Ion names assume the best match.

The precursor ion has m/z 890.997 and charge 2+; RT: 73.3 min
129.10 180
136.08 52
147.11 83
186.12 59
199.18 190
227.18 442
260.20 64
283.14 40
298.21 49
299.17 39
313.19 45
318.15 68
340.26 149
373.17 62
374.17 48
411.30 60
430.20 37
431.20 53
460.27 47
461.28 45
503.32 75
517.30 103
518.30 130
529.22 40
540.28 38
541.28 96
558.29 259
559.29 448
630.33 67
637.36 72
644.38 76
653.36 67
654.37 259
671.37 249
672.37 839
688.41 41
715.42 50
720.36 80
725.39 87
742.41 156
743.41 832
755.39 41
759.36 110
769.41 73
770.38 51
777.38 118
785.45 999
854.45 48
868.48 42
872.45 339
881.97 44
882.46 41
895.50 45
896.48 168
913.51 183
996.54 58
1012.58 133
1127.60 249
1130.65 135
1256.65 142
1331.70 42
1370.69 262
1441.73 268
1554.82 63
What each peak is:
mz,ion
147.11,y1 +K
260.20,y2 +L
503.32,y5 +GSV
785.45,y8 +PGQ
913.51,y9 +Q
1012.58,y10 +V
1127.60,y11 +D
1256.65,y12 +E
1370.69,y13 +N
1441.73,y14 +A
1554.82,y15 +I
227.18,b2 +LL
340.26,b3 +I
411.30,b4 +A
769.41,b7 +NED
868.48,b8 +V
996.54,b9 +Q
129.10,y1-H2O
671.37,y7-NH3
895.50,y9-H2O
896.48,y9-NH3
637.36,b6-NH3
199.18,a2
283.14,int(QPG)
298.21,int(LIA)
299.17,int(IAN)
Match: LLIANEDVQPGQGSVLK (firm)
Formula: C78H133N21O26
Monoisotopic mass: 1779.9731 Da
Cleavages seen: 11 of 16
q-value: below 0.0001
Measured neutral mass: 1779.979 Da

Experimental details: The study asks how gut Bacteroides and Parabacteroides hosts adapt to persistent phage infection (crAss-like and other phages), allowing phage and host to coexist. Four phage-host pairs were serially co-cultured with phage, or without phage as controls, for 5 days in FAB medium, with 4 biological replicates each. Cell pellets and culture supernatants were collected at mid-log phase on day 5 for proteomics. Proteins were proteolysed with trypsin. The measurements used Orbitrap Exploris 480 as the mass spectrometer and HCD for fragmentation.